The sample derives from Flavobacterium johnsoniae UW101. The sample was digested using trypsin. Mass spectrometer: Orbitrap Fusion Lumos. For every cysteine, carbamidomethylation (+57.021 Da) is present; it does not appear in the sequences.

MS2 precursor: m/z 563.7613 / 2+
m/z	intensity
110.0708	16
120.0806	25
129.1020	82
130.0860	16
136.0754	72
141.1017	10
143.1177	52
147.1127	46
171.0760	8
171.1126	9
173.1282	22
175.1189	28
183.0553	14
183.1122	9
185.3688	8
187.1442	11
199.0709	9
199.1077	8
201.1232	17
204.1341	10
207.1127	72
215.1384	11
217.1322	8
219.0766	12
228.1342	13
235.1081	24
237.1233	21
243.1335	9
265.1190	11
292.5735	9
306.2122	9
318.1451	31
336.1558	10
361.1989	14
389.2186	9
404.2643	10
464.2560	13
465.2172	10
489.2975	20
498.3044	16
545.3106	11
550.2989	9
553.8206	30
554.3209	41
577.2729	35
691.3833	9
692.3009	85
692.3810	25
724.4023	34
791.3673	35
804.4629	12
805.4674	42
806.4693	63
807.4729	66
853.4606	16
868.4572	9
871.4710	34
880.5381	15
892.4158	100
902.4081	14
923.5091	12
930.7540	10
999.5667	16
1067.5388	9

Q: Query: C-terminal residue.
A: R, arginine.

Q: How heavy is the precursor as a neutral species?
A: Take the m/z, subtract 1.00728, multiply what remains by 2, and you get 1125.508 Da.

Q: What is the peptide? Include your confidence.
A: AYTVDSEWR
Confidence in the match: almost certain
Alternative assignments: none found

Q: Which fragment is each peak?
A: 136.0754 = Imm-Y; 175.1189 = y1; 207.1127 = a2; 235.1081 = b2; 318.1451 = b3-H2O; 336.1558 = b3; 361.1989 = y2; 577.2729 = y4; 692.3009 = y5; 791.3673 = y6; 892.4158 = y7

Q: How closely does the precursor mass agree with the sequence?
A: Since the calculated m/z is 563.7618, the error works out to -0.9 ppm.